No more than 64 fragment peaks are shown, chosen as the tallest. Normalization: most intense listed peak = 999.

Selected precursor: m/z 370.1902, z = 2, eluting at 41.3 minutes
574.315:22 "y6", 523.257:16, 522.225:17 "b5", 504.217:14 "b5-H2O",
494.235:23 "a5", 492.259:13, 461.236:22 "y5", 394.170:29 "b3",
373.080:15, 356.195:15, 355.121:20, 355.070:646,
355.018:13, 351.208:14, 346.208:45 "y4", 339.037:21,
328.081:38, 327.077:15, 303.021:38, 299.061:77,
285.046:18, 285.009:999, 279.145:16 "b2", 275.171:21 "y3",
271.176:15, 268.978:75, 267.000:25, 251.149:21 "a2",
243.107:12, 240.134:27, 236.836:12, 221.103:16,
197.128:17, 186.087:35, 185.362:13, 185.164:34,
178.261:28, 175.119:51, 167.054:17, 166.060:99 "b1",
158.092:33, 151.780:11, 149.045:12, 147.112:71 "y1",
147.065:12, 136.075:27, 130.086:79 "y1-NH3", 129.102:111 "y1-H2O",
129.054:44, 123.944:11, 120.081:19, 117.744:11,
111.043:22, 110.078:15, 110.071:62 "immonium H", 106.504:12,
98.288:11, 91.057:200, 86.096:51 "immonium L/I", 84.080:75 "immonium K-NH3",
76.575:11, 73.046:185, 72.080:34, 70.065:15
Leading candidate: [+27.9949]-HIDAGAK, probability 0.40
Precursor neutral mass: 738.366 Da

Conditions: Experimental condition: organism: Saccharomyces cerevisiae. Protein digestion was performed with trypsin. Dissociation method: HCD.